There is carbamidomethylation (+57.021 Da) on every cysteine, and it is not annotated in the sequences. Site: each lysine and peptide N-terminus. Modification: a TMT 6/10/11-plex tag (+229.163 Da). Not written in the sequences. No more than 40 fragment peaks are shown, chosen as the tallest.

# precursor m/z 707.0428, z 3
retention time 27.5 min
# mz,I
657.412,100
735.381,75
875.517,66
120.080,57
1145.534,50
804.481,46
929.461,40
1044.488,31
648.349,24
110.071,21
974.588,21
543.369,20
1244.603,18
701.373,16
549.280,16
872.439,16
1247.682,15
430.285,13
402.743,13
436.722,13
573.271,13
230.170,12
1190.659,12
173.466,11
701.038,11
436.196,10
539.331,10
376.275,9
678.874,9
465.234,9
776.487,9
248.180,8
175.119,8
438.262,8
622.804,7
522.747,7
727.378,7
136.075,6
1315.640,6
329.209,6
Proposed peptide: SLLNFAVTDGHSVICTR
Conf.: 99%
Elemental formula: C89[13C]4H152N25[15N]O28S | Calculated monoisotopic mass: 2118.1095 Da | Error: -1.4 ppm | Bond coverage: 14 of 16 | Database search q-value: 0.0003 | Source protein: Amidophosphoribosyltransferase-like protein (CTHT_0065840, G0SGC6) | Measured neutral mass: 2118.107 Da
Matched peaks:
* 110.071 = immonium H
* 120.080 = immonium F
* 175.119 = y1
* 230.170 = cleaved tag
* 430.285 = b2
* 436.196 = y3
* 436.722 = y7^2+
* 465.234 = y8^2+
* 522.747 = y9^2+
* 543.369 = b3
* 549.280 = y4
* 573.271 = y10^2+
* 622.804 = y11^2+
* 648.349 = y5
* 657.412 = b4
* 701.038 = parent-18^3+
* 701.373 = parent-17^3+
* 727.378 = b12-18^2+
* 735.381 = y6
* 776.487 = a5
* 804.481 = b5
* 872.439 = y7
* 875.517 = b6
* 929.461 = y8
* 974.588 = b7
* 1044.488 = y9
* 1145.534 = y10
* 1190.659 = b9
* 1244.603 = y11
* 1247.682 = b10
* 1315.640 = y12

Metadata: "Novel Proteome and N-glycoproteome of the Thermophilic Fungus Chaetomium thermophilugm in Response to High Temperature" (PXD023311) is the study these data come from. Material from Thermochaetoides thermophila was analysed. Experimental condition: strain: CGMCC 3.17990; material: mycelium; medium: CCM medium; time: 3 days growth; temperature: 30, 50 and 55 °C mixed in one TMT set; fraction: 6. Enzyme: trypsin. Note that the data were acquired on Q Exactive Plus with HCD fragmentation.